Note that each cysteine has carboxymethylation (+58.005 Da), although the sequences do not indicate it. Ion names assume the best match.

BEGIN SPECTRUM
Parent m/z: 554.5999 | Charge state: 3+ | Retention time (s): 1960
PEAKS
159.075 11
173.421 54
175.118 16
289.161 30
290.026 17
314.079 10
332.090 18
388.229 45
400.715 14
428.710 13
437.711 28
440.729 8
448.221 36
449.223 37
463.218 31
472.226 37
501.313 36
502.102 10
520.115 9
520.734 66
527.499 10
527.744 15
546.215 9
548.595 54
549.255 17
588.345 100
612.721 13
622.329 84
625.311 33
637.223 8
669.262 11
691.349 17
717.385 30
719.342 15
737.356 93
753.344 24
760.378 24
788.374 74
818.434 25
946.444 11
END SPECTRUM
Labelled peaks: 175.118 y1; 622.329 y5; 737.356 y6; 437.711 y7++; 753.344 y12++; 625.311 b5; 788.374 b6; 463.218 b7++; 520.734 b8++; 760.378 a6; 548.595 precursor-H2O+++; 448.221 internal-GVQY
Assignment: RPPLCYHN[+0.9840]GVQYR [99%]
Elemental formula: C73H108N22O21S | Explained intensity: 47% | Bonds covered: 6 of 12 | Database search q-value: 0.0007 | Protein's organism: Homo sapiens | Measured neutral mass: 1660.778 Da | Order not fixed by the main ion series: P2-C5, G9-Y12

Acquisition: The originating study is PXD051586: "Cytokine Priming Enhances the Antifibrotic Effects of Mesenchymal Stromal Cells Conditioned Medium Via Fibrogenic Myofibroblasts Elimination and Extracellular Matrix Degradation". Sample organism: Homo sapiens. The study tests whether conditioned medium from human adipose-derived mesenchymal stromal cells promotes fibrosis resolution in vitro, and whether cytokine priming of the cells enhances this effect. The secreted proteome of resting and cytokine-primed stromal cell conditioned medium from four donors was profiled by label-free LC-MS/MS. Sample conditions: strain: adipose-derived mesenchymal stromal cells; material: conditioned medium; treatment: none (resting); extract: proteins retained on 3 kDa filter. The enzyme used for digestion was trypsin. Which instrument? Orbitrap Fusion.